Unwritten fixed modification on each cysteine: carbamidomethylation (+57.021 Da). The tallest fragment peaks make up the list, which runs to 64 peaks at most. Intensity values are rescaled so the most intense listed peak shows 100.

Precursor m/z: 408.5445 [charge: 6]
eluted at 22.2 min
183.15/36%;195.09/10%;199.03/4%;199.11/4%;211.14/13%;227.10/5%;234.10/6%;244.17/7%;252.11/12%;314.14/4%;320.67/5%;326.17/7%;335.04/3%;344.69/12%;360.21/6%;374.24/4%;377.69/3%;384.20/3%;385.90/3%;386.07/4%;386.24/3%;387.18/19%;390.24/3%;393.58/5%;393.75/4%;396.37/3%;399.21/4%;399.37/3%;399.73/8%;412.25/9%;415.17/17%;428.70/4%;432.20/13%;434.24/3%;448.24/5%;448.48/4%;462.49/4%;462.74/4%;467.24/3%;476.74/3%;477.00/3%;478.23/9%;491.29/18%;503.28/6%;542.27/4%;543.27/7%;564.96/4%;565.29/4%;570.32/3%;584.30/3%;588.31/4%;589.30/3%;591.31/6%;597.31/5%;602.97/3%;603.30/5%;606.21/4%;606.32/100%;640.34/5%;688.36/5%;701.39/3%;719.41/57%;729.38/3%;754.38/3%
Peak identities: y3 374.24, y4 503.28, y5 640.34, y5²⁺ 320.67, y6 754.38, y6²⁺ 377.69, y7²⁺ 434.24, y9²⁺ 542.27, y10²⁺ 606.32, b2 195.09, b3 252.11, b4 415.17, b5 543.27, b8²⁺ 428.70, b14³⁺ 564.96, b15³⁺ 602.97, b3-H2O 234.10, a4 387.18, internal-PTD 314.14, b14³⁺ isotope 565.29
Putative peptide: HGGYKPTDK(gg)HKTDLNHENLK (weak); else HGGYKPTDKHK(gg)TDLNHENLK (very weak)
The fragments leave the site open.
Protein match: Creatine kinase M-type (Ckm, P07310); Species: Mus musculus; Neutral mass: 2445.223 Da

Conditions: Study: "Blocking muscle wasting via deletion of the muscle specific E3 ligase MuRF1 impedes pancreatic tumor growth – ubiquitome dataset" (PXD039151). Sample species: Mus musculus. Experimental condition: material: tibialis anterior muscle (pooled); extract: diGly (K-ε-GG) ubiquitin remnant peptide enrichment. The enzyme used for digestion was trypsin. Run on Orbitrap Fusion Lumos, fragmented with HCD.